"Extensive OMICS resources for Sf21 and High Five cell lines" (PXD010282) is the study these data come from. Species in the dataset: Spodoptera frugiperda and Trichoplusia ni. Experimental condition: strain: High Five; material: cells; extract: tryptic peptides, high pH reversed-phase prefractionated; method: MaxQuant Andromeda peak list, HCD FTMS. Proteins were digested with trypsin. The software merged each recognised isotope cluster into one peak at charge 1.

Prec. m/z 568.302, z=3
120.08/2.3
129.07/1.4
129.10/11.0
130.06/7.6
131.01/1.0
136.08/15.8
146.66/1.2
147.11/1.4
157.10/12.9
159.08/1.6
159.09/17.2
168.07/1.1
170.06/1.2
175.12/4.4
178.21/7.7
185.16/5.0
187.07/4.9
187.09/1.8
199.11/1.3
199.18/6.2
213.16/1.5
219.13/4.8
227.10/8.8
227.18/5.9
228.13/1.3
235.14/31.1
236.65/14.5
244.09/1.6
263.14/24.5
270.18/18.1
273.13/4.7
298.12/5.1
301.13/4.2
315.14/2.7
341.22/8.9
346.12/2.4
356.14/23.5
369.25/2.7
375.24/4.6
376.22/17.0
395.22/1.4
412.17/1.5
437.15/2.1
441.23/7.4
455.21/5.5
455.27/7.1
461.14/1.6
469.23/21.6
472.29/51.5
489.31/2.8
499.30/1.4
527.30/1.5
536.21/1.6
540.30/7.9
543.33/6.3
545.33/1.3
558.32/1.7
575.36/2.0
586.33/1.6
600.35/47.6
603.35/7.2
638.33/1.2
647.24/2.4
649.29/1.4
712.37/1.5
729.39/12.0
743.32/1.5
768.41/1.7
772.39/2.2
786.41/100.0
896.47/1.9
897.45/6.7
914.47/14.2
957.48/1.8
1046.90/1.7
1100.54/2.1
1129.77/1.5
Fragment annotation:
175.12	y1
375.24	y3
472.29	y4
236.65	y4++
543.33	y5
600.35	y6
729.39	y7
786.41	y8
914.47	y9
1100.54	y10
263.14	b2
376.22	b3
489.31	b4
603.35	b5
228.13	y4-NH3++
712.37	y7-NH3
897.45	y9-NH3
957.48	b8-NH3
235.14	a2
575.36	a5
129.07	internal-GA
159.08	internal-GE-CO
185.16	internal-VL-CO
187.07	internal-GE
199.11	internal-PT
199.18	internal-LI-CO
213.16	internal-VL
227.18	internal-LI
244.09	internal-GEG
273.13	internal-NW-CO
301.13	internal-NW
341.22	internal-LIN
527.30	internal-LINW
136.08	Y immonium
159.09	W immonium
Peptide candidates:
1) YVLINWQGEGAPTVR (confident, 99%)
Modified residues: none
Calculated monoisotopic mass: 1701.8839 Da
Matched intensity: 69%
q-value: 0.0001